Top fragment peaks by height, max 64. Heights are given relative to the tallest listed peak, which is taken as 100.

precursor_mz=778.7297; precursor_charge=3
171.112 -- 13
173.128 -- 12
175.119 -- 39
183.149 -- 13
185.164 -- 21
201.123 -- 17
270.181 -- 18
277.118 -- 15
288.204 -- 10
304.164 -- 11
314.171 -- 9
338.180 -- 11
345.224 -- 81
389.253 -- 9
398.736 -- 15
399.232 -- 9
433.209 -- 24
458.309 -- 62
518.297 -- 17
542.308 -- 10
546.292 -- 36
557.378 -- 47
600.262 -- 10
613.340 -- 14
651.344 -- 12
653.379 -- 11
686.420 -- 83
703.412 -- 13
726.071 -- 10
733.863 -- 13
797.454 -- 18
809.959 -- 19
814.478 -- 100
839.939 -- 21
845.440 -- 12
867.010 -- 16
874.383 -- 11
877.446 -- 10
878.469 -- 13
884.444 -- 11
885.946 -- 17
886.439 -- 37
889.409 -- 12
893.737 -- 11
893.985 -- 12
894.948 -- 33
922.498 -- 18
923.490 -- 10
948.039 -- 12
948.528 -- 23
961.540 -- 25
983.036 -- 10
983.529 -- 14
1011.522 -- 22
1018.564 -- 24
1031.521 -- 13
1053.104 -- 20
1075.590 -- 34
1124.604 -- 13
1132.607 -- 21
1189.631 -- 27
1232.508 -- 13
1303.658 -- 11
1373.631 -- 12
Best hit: IGVFEPTTGENGGGGFQEVLGIR
Estimated confidence: 99%
Elemental formula: C103H160N28O34; Cleavages seen: 16 of 22; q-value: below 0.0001
Assigned peaks: 814.478 is y7+, 686.420 is y6+, 345.224 is y3+, 458.309 is y4+, 557.378 is y5+, 175.119 is y1+, 886.439 is y18-NH3++, 546.292 is b5+, 1075.590 is y10+, 894.948 is y18++, 1189.631 is y12+, 961.540 is y8+, 433.209 is int. GVFE, 1018.564 is y9+, 1132.607 is y11+, 797.454 is y7-NH3+, 270.181 is b3+, 885.946 is y18-H2O++, 518.297 is a5+, 398.736 is y7-H2O++, 277.118 is int. FE, 171.112 is b2+, 1373.631 is b15+, 845.440 is b8+, 304.164 is int. GVF, 884.444 is b9-H2O+, 288.204 is y2+, 600.262 is int. PTTGEN

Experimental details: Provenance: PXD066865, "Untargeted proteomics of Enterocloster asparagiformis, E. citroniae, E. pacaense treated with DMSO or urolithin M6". Protein cleavage by trypsin. Note that the instrument was Orbitrap Fusion.